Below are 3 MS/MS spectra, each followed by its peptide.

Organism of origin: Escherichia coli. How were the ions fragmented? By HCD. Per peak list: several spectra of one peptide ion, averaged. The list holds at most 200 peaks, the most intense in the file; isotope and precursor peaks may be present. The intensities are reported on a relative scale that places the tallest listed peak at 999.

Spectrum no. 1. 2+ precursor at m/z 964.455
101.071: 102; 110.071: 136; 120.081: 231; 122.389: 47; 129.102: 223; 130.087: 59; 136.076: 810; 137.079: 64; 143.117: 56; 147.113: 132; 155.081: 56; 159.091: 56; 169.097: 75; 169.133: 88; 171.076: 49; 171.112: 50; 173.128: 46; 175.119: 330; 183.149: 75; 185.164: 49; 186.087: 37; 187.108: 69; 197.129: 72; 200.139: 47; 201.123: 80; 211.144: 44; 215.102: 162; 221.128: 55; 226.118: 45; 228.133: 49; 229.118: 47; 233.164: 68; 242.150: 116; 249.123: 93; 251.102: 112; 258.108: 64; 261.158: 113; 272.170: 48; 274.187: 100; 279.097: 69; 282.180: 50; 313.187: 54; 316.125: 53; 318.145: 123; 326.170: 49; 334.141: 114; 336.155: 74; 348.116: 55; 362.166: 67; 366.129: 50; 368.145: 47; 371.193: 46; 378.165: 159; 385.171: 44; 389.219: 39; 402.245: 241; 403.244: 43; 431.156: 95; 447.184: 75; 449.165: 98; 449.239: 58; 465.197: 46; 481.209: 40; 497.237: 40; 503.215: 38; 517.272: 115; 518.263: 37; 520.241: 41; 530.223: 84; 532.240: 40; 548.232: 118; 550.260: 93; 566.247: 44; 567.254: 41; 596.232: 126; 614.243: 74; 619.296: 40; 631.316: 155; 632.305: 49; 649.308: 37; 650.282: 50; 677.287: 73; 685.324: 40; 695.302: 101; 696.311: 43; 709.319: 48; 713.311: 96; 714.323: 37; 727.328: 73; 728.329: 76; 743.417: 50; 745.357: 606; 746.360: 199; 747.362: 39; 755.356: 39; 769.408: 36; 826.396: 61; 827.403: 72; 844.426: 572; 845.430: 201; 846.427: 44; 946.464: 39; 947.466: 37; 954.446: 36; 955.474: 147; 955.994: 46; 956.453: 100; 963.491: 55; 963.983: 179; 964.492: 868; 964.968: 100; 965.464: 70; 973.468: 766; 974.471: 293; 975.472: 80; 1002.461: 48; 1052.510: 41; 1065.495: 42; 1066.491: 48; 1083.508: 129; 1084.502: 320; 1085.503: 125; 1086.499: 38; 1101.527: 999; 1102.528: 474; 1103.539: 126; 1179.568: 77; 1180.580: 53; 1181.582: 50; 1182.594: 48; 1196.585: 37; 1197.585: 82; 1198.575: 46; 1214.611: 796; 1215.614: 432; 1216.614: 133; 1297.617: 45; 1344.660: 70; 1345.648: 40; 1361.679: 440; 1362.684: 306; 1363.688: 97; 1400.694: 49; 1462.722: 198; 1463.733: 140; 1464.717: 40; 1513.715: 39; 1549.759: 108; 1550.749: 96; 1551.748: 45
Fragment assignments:
* 175.119 = y1
* 274.187 = y2
* 402.245 = y3
* 517.272 = y4
* 631.316 = y5
* 745.357 = y6
* 844.426 = y7
* 973.468 = y8
* 215.102 = b2
* 378.165 = b3
* 465.197 = b4
* 566.247 = b5
* 713.311 = b6
* 826.396 = b7
* 728.329 = y6-17
* 827.403 = y7-17
* 1197.585 = y10-18
* 1344.660 = y11-18
* 447.184 = b4-18
* 548.232 = b5-18
* 695.302 = b6-18
* 187.108 = a2
* 685.324 = a6
* 200.139 = QV-28 internal
* 201.123 = EV-28 internal
* 221.128 = TF-28 internal
* 228.133 = QV internal
* 229.118 = EV internal
* 233.164 = FL-28 internal
* 249.123 = TF internal
* 251.102 = YS internal
* 261.158 = FL internal
* 279.097 = DY internal
* 318.145 = STF-18 internal
* 336.155 = STF internal
* 348.116 = DYS-18 internal
* 366.129 = DYS internal
* 449.239 = STFL internal
* 101.071 = imm(Q)
* 120.081 = imm(F)
* 136.076 = imm(Y)
* 137.079 = imm(Y) isotope
* 403.244 = y3 isotope
* 696.311 = b6-18 isotope
* 714.323 = b6 isotope
* 746.360 = y6 isotope
* 747.362 = y6 2nd isotope
* 845.430 = y7 isotope
* 846.427 = y7 2nd isotope
* 974.471 = y8 isotope
* 975.472 = y8 2nd isotope
* 1198.575 = y10-18 isotope
* 1345.648 = y11-18 isotope
Matches:
* VDYSTFLQ[+0.9840]EVNNDQVR	99%
Bond coverage: 14 of 15
Order not fixed by the main ion series: V1-D2

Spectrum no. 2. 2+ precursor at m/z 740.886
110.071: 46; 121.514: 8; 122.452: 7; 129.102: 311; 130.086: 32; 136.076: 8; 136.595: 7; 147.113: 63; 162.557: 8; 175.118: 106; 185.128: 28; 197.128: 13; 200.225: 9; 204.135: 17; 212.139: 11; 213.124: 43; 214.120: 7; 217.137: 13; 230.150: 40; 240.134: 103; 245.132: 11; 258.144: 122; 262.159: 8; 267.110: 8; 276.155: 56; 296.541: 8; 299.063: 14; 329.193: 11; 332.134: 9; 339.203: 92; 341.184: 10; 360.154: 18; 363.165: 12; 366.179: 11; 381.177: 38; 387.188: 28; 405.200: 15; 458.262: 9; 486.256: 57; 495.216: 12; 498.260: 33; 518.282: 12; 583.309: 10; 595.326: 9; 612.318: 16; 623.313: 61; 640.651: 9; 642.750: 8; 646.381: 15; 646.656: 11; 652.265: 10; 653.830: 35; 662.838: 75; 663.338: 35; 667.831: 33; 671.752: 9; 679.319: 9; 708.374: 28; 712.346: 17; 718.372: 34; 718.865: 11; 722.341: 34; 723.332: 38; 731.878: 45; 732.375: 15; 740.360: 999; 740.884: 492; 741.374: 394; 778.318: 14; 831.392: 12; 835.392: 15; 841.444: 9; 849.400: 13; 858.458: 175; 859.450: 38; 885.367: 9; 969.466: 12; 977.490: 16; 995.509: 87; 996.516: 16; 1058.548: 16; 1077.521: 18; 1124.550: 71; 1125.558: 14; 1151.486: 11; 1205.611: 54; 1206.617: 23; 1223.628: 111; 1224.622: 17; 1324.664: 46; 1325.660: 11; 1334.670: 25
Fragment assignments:
* 147.113 = y1
* 276.155 = y2
* 405.200 = y3
* 518.282 = y4
* 646.381 = y5
* 858.458 = y7
* 995.509 = y8
* 498.260 = y8^2+
* 1124.550 = y9
* 1223.628 = y10
* 612.318 = y10^2+
* 1324.664 = y11
* 662.838 = y11^2+
* 258.144 = b2
* 486.256 = b4
* 623.313 = b5
* 835.392 = b7
* 1205.611 = b10
* 1334.670 = b11
* 667.831 = b11^2+
* 130.086 = y1-17
* 387.188 = y3-18
* 841.444 = y7-17
* 977.490 = y8-18
* 653.830 = y11-18^2+
* 240.134 = b2-18
* 339.203 = b3-18
* 1058.548 = b9-18
* 129.102 = a1
* 230.150 = a2
* 458.262 = a4
* 595.326 = a5
* 731.878 = parent-18^2+
* 740.884 = parent^2+
* 267.110 = EH internal
* 341.184 = PDK internal
* 366.179 = VEH internal
* 583.309 = PDKLE internal
* 712.346 = PDKLEE internal
* 110.071 = imm(H)
* 663.338 = y11^2+ isotope
* 732.375 = parent-18^2+ isotope
* 741.374 = parent^2+ isotope
* 859.450 = y7 isotope
* 996.516 = y8 isotope
* 1125.558 = y9 isotope
* 1206.617 = b10 isotope
* 1224.622 = y10 isotope
* 1325.660 = y11 isotope
Matches:
* [+57.0215]-VTVEHPDKLEEK	99%
Bond coverage: 10 of 11
Order not fixed by the main ion series: P6-D7

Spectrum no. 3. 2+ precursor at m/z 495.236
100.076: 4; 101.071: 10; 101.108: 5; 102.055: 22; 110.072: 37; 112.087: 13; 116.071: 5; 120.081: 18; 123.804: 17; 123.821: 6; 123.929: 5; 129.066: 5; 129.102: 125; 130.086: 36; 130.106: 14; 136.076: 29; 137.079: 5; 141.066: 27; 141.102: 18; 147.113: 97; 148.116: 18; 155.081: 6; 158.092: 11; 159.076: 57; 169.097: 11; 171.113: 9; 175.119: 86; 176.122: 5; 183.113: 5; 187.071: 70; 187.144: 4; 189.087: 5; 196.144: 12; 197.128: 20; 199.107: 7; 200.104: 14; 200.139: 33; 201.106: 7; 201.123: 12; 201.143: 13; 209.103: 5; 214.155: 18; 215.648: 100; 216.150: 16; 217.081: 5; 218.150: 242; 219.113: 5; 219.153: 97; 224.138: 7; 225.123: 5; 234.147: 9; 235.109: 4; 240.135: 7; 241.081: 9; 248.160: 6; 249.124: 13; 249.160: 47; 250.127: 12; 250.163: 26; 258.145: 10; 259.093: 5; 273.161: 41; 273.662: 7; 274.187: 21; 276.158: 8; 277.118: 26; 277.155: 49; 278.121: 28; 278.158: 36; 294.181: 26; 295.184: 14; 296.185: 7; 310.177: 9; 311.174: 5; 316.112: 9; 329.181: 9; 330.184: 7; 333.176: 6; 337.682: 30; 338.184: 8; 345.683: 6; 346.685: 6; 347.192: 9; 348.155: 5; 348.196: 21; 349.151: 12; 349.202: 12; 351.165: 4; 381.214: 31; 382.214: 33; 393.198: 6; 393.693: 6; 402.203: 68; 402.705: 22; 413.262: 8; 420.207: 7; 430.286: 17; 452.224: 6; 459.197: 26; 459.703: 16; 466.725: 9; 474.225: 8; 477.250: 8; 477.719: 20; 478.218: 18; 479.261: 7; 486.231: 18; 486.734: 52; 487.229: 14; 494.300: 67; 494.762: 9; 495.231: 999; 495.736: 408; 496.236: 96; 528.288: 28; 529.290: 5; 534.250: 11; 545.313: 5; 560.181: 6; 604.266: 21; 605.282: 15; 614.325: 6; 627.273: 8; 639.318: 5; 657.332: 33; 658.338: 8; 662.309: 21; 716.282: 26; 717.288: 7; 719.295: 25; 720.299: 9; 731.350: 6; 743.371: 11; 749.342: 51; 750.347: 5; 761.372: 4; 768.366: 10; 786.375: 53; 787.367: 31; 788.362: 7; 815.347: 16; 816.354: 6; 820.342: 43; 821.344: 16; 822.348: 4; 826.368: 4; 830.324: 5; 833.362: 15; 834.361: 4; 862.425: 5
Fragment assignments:
* 175.119 = y1
* 274.187 = y2
* 430.286 = y3
* 545.313 = y4
* 273.161 = y4^2+
* 337.682 = y5^2+
* 402.203 = y6^2+
* 466.725 = y7^2+
* 187.071 = b2
* 316.112 = b3
* 560.181 = b5
* 716.282 = b6
* 815.347 = b7
* 158.092 = y1-17
* 413.262 = y3-17
* 528.288 = y4-17
* 657.332 = y5-17
* 786.375 = y6-17
* 393.198 = y6-18^2+
* 393.693 = y6-17^2+
* 159.076 = a2
* 787.367 = a7
* 486.231 = parent-18^2+
* 495.231 = parent^2+
* 102.055 = imm(E)
* 112.087 = imm(R-17)
* 176.122 = y1 isotope
* 273.662 = y4^2+ isotope
* 338.184 = y5^2+ isotope
* 402.705 = y6^2+ isotope
* 495.736 = parent^2+ isotope
* 496.236 = parent^2+ 2nd isotope
* 529.290 = y4-17 isotope
* 658.338 = y5-17 isotope
* 717.288 = b6 isotope
* 788.362 = a7 isotope
* 816.354 = b7 isotope
Matches:
* GEEEDRVR	99%
Bond coverage: 7 of 7
Order not fixed by the main ion series: none